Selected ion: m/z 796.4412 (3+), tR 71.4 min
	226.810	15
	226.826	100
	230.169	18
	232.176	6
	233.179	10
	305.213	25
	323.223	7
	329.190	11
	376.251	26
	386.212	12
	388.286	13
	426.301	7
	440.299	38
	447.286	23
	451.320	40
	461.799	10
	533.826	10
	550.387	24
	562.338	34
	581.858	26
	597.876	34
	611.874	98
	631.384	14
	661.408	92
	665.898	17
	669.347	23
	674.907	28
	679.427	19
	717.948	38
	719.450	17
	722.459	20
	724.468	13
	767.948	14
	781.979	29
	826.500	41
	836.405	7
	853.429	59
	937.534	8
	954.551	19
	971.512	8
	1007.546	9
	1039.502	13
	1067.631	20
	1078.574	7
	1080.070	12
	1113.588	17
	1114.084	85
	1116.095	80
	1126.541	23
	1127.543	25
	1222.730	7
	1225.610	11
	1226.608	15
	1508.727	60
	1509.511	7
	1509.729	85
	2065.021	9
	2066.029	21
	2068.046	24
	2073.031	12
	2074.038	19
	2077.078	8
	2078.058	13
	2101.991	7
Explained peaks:
m/z 329.19: y3 +PGR
m/z 386.21: y4 +G
m/z 669.35: y6 +PW
m/z 853.43: y8 +PS
m/z 1039.50: y9 +W
m/z 1126.54: y10 +S
m/z 1225.61: y11 +V
m/z 1508.73: y14 +PGE
m/z 376.25: b1 +(+304.21)-A
m/z 447.29: b2 +A
m/z 440.30: b3^2+ +K(+304.21)
m/z 581.86: b6^2+ +PGE
m/z 631.38: b7^2+ +V
m/z 674.91: b8^2+ +S
m/z 767.95: b9^2+ +W
m/z 836.41: y8-17
m/z 665.90: b8-18^2+
m/z 305.21: cleaved tag
m/z 1127.54: y10 13C
m/z 1226.61: y11 13C
m/z 1509.73: y14 13C
Proposed sequence: (+304.21)-AAK(+304.21)PGEVSWPSPWGPGR
Confidence in the match: near certain, 99%
Other possibilities: none
Chemical formula: C98[13C]14H169N25[15N]4O28
Calculated monoisotopic mass: 2386.3043 Da
Precursor error: -1.1 ppm
Cleavages seen: 10 of 16
Species: Bdellovibrio bacteriovorus
Order not shown by the fragments: P4-E6, P10-S11, P12-W13, P15-R17

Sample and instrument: Proteolysis: trypsin. For these measurements the instrument was Orbitrap Fusion Lumos.